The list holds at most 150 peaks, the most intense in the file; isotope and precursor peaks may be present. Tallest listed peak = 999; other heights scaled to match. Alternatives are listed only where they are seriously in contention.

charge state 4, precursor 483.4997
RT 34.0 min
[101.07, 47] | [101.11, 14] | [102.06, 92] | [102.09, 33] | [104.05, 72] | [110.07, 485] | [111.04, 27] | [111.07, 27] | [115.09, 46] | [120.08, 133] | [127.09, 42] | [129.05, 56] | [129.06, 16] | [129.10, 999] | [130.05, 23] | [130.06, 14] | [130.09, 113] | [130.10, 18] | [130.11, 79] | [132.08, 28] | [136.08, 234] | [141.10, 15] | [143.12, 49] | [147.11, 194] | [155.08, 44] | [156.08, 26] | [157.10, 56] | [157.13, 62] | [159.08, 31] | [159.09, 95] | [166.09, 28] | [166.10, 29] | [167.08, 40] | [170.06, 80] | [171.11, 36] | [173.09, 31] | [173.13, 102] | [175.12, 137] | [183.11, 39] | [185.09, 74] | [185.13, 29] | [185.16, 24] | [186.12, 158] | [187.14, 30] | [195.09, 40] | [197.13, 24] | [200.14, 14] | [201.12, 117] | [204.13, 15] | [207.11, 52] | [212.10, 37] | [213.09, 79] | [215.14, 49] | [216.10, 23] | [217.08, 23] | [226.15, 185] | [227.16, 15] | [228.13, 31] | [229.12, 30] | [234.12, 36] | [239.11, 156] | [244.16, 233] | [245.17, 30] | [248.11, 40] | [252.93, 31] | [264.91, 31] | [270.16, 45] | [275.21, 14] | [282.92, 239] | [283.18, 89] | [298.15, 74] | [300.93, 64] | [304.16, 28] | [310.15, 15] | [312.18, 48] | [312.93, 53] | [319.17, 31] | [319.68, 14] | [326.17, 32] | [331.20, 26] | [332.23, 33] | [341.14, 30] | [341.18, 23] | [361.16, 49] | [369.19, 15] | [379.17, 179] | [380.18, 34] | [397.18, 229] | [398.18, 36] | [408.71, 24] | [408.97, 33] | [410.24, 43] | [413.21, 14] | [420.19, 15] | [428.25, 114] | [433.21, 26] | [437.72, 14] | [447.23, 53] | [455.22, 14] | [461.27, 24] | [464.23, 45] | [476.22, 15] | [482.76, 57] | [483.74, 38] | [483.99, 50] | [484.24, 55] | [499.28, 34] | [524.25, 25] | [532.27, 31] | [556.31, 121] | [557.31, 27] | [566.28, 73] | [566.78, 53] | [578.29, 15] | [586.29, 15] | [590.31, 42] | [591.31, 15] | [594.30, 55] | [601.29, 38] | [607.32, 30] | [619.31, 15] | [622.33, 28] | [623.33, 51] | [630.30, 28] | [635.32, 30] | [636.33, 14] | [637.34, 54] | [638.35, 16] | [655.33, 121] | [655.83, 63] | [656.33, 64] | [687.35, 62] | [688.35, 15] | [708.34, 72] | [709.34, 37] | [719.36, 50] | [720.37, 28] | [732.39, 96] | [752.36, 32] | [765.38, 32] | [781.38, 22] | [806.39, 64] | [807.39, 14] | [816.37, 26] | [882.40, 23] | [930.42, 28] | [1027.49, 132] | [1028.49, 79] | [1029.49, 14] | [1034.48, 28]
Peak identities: Imm-K 101.11, Imm-E 102.06, Imm-M 104.05, Imm-H 110.07, Imm-H isotope 111.07, y1-H2O 129.10, y1-NH3 130.09, y1 147.11, y3-H2O++ 157.10, y2-H2O 226.15, y2-H2O isotope 227.16, b2 239.11, y2 244.16, y2 isotope 245.17, internal KPG 283.18, b3 310.15, y3 331.20, internal PNE 341.14, a4 369.19, b4-H2O 379.17, b4-H2O isotope 380.18, b4 397.18, b4 isotope 398.18, y4-H2O 410.24, y4 428.25, b5-H2O 476.22, y6 556.31, y6 isotope 557.31, y11++ 578.29, b6 622.33, y13++ 655.33, y13++ isotope 655.83, y13++ 2nd isotope 656.33, y7 687.35, y7 isotope 688.35, b14-NH3++ 708.34, b15++ 752.36, y9 930.42, y10 1027.49, y10 isotope 1028.49, y10 2nd isotope 1029.49
Suggested sequence: HTASPKPGKPNEMGAPSPK
Certainty: secure, 99%
Modified residues: none
Calculated mass: 1929.9731 Da
Error: -1.8 ppm
Matched intensity: 47%
Cleavages seen: 13 of 18
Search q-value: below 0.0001
Protein: ENL/AF9-related, isoform B (ear, A0A0B4KG69)
Residues: 339-357
Organism: Drosophila melanogaster
Precursor neutral mass: 1929.970 Da

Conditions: The sample derives from Drosophila melanogaster. Proteins were cut into peptides with trypsin. Fragment spectra were generated by HCD and measured on Q Exactive.